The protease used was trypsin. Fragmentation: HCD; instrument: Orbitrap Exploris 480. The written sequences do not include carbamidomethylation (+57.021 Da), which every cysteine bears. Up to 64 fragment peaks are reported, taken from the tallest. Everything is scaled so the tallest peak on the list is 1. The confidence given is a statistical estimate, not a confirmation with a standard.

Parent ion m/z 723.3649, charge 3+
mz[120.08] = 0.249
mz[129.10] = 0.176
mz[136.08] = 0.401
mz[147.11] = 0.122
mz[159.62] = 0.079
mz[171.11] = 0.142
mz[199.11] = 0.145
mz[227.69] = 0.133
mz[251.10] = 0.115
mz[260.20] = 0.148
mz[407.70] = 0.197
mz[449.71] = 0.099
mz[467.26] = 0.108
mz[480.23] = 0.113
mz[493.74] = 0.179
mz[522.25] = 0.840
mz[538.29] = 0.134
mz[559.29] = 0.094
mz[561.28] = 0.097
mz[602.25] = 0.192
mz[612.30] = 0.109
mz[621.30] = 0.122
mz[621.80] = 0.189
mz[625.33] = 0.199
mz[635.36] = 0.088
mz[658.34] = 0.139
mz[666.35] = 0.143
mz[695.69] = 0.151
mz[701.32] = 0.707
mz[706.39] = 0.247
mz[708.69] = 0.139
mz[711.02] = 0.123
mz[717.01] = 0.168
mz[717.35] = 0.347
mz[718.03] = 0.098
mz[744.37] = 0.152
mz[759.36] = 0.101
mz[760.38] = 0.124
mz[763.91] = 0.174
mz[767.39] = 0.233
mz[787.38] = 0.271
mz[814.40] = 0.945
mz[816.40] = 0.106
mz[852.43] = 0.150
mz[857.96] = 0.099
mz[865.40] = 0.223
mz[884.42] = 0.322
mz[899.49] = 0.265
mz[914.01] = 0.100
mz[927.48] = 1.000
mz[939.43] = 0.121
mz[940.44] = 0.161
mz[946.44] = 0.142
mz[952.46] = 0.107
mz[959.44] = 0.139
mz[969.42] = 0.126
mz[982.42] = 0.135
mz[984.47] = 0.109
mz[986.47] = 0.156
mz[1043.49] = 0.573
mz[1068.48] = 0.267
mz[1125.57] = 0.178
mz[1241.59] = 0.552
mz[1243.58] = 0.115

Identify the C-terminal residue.
K = lysine.

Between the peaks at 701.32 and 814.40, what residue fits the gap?
The spacing comes out at 113.08. That corresponds to leucine or isoleucine (L/I), residue mass 113.08.

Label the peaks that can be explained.
b9 = 927.48, b8 = 814.40, y10^2 = 522.25, b7 = 701.32, y10 = 1043.49, y12 = 1241.59, p-H2O^3 = 717.35, a9 = 899.49, b8^2 = 407.70, b6 = 602.25, b11 = 1125.57, y1-H2O = 129.10, y2 = 260.20, PT internal = 199.11, y9 = 946.44, PT-CO internal = 171.11, y7 = 760.38, y1 = 147.11, y12^2 = 621.30, y12-H2O^2 = 612.30, y5 = 561.28

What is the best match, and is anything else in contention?
RGDDTGVLLPTPGEAQDADLK (0.99)

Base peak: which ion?
The signal at m/z 927.48 is annotated b9: the first 9 residues (RGDDTGVLL), charge 1+.

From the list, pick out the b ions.
b6, b7, b8, b9 and b11.

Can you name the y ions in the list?
y1, y2, y5, y7, y9, y10 and y12.

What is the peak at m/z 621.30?
At m/z 621.30 the ion is y12^2, which denotes the last 12 residues (PTPGEAQDADLK), charge 2+.